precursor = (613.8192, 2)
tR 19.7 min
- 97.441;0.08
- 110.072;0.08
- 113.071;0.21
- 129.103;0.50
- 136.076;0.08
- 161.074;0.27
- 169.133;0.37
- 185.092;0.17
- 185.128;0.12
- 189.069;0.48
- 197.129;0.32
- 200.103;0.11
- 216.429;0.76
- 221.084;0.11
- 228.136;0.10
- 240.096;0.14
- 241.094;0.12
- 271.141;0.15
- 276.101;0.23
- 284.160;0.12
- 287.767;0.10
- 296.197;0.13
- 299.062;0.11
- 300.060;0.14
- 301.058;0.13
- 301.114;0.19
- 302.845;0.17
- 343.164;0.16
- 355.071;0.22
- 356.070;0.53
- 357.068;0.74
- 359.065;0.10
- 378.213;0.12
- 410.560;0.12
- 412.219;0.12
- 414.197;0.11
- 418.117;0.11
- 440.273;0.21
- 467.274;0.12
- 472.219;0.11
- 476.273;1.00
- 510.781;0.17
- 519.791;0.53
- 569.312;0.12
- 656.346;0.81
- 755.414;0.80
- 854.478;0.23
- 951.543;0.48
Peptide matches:
- GMSPVVSEHRK (99%)
Modifications: none
Calculated mass: 1225.6237 Da
Error: +0.1 ppm
Intensity explained: 59%
Bond coverage: 7 of 10
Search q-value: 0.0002
Protein match: Ataxin-2 (Atxn2, O70305)
Residues: 751-761
Precursor neutral mass: 1225.624 Da
Assigned peaks:
- 97.441;0.08 = ?
- 110.072;0.08 = immonium H
- 113.071;0.21 = ?
- 129.103;0.50 = y1-H2O
- 136.076;0.08 = ?
- 161.074;0.27 = a2
- 169.133;0.37 = int PV-CO
- 185.092;0.17 = int SP
- 185.128;0.12 = ?
- 189.069;0.48 = b2
- 197.129;0.32 = int PV
- 200.103;0.11 = ?
- 216.429;0.76 = ?
- 221.084;0.11 = ?
- 228.136;0.10 = ?
- 240.096;0.14 = ?
- 241.094;0.12 = ?
- 271.141;0.15 = ?
- 276.101;0.23 = b3
- 284.160;0.12 = int SPV
- 287.767;0.10 = ?
- 296.197;0.13 = int PVV
- 299.062;0.11 = ?
- 300.060;0.14 = ?
- 301.058;0.13 = ?
- 301.114;0.19 = ?
- 302.845;0.17 = ?
- 343.164;0.16 = ?
- 355.071;0.22 = ?
- 356.070;0.53 = ?
- 357.068;0.74 = ?
- 359.065;0.10 = ?
- 378.213;0.12 = y6^2+
- 410.560;0.12 = ?
- 412.219;0.12 = ?
- 414.197;0.11 = ?
- 418.117;0.11 = ?
- 440.273;0.21 = y3
- 467.274;0.12 = y8-H2O^2+
- 472.219;0.11 = b5
- 476.273;1.00 = y8^2+
- 510.781;0.17 = y9-H2O^2+
- 519.791;0.53 = y9^2+
- 569.312;0.12 = y4
- 656.346;0.81 = y5
- 755.414;0.80 = y6
- 854.478;0.23 = y7
- 951.543;0.48 = y8

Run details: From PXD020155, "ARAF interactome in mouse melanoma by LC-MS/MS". Organism of origin: Mus musculus. The sample: strain: NRAS-mutated mouse melanoma cells; material: cultured melanoma cells; medium: HAM F-12 with 10% fetal bovine serum; extract: anti-ARAF immunoprecipitation, on-bead tryptic digest. The digestion used trypsin. Instrument and fragmentation method: Q Exactive HF-X, HCD.